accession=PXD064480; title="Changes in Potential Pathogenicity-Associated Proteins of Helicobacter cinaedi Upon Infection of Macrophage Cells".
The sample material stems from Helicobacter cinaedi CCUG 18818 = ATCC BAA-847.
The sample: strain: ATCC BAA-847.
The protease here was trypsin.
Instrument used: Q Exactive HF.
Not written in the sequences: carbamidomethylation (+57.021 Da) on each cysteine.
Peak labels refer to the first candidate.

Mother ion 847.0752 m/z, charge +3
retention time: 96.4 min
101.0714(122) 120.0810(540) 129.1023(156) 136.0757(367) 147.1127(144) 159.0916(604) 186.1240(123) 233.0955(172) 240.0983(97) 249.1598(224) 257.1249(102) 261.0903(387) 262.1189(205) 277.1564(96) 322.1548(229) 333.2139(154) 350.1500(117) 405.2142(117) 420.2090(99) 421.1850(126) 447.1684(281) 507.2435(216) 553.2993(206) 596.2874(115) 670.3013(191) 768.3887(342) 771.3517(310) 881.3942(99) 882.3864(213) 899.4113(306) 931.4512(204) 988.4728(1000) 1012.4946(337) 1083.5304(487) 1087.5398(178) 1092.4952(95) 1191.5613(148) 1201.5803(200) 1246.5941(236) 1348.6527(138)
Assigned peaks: 147.1127 = y1 +K, 333.2139 = y3 +SV, 553.2993 = y5 +GY, 768.3887 = y7 +SQ, 931.4512 = y8 +Y, 988.4728 = y9 +G, 1087.5398 = y10 +V, 1201.5803 = y11 +N, 1348.6527 = y12 +F, 277.1564 = b2 +YL, 405.2142 = b3 +Q, 1092.4952 = b9, 1191.5613 = b10 +V, 129.1023 = y1-H2O, 249.1598 = a2, 257.1249 = internal QQ, 262.1189 = internal FN, 101.0714 = imm. Q, 120.0810 = imm. F, 136.0757 = imm. Y
Peptide candidates:
1. YLQQTEQSNVFNVGYSQGYSVK - firm
Mods: none
Formula: C113H167N29O38
Monoisotopic mass: 2538.2027 Da
Error: +0.4 ppm
Explained intensity: 50%
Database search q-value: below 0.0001
Protein: UDP-glucose 4-epimerase (galE, A0AAI8MNU2)
Observed mass: 2538.204 Da
Residues the ladder does not order: Y1-L2, Q4-N9, S16-Q17, G18-Y19, S20-V21
Another precursor seems to contribute: MEWYAIQTYSGSEK [z=2] - 261.0903 = b2, 420.2090 = y4, 447.1684 = b3, 507.2435 = y5, 670.3013 = y6, 771.3517 = y7, 899.4113 = y8, 1012.4946 = y9, 1083.5304 = y10, 1246.5941 = y11